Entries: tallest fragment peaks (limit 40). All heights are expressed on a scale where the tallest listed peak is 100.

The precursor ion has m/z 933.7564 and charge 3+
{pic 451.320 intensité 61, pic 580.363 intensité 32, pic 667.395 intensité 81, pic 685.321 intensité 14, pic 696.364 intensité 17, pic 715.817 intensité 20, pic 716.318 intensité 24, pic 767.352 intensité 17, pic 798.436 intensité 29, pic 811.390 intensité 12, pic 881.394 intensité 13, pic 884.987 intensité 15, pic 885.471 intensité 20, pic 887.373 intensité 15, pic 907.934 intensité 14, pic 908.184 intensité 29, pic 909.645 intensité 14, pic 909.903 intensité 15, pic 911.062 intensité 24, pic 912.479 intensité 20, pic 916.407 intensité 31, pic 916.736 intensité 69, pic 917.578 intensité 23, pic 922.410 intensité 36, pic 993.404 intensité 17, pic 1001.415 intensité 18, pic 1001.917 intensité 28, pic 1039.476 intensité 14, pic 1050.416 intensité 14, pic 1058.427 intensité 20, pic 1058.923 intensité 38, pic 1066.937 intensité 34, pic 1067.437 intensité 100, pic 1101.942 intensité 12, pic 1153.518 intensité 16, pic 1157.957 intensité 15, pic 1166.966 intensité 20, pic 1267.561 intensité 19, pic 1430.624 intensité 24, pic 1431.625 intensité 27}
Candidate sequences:
* [+304.2071]-NNYDNNNNYDNNNNMSEK[+304.2071] - 99%
Formula: C101[13C]14H173N31[15N]4O44S
Bonds covered: 11 of 17
From protein: Oxidation resistance protein 1 (PF3D7_0919800, Q8I2V5)
Protein positions: 950-967
Precursor neutral mass: 2798.247 Da
Order taken from the database: N1-Y3, D10-N13
Peak annotations:
{pic 451.320 intensité 61 <y1+>, pic 580.363 intensité 32 <y2+>, pic 667.395 intensité 81 <y3+>, pic 685.321 intensité 14 <y9++>, pic 696.364 intensité 17 <b3+>, pic 715.817 intensité 20 <n/a>, pic 716.318 intensité 24 <n/a>, pic 767.352 intensité 17 <n/a>, pic 798.436 intensité 29 <y4+>, pic 811.390 intensité 12 <b4+>, pic 881.394 intensité 13 <n/a>, pic 884.987 intensité 15 <n/a>, pic 885.471 intensité 20 <n/a>, pic 887.373 intensité 15 <n/a>, pic 907.934 intensité 14 <n/a>, pic 908.184 intensité 29 <n/a>, pic 909.645 intensité 14 <n/a>, pic 909.903 intensité 15 <n/a>, pic 911.062 intensité 24 <n/a>, pic 912.479 intensité 20 <y5+>, pic 916.407 intensité 31 <n/a>, pic 916.736 intensité 69 <n/a>, pic 917.578 intensité 23 <n/a>, pic 922.410 intensité 36 <n/a>, pic 993.404 intensité 17 <n/a>, pic 1001.415 intensité 18 <n/a>, pic 1001.917 intensité 28 <n/a>, pic 1039.476 intensité 14 <b6+>, pic 1050.416 intensité 14 <n/a>, pic 1058.427 intensité 20 <n/a>, pic 1058.923 intensité 38 <n/a>, pic 1066.937 intensité 34 <n/a>, pic 1067.437 intensité 100 <n/a>, pic 1101.942 intensité 12 <n/a>, pic 1153.518 intensité 16 <b7+>, pic 1157.957 intensité 15 <n/a>, pic 1166.966 intensité 20 <n/a>, pic 1267.561 intensité 19 <b8+>, pic 1430.624 intensité 24 <b9+>, pic 1431.625 intensité 27 <b9+ M+1>}

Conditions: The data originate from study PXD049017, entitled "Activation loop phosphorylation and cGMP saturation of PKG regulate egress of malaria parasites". Sample: Plasmodium falciparum 3D7. Experimental condition: strain: 3D7; material: schizonts; treatment: compound 2 for 2 h then washout for 15 min; extract: phosphopeptides (SMOAC TiO2 and Fe-NTA), high pH reversed-phase fraction; tmt mix: PKG-GFP control, pkg T695A and pkg T695E lines (rapamycin treated), 3 biological x 2 technical replicates; fraction: 4. Enzymatic digestion was performed using trypsin. Fragmentation was carried out by CID, with Orbitrap Eclipse as the instrument.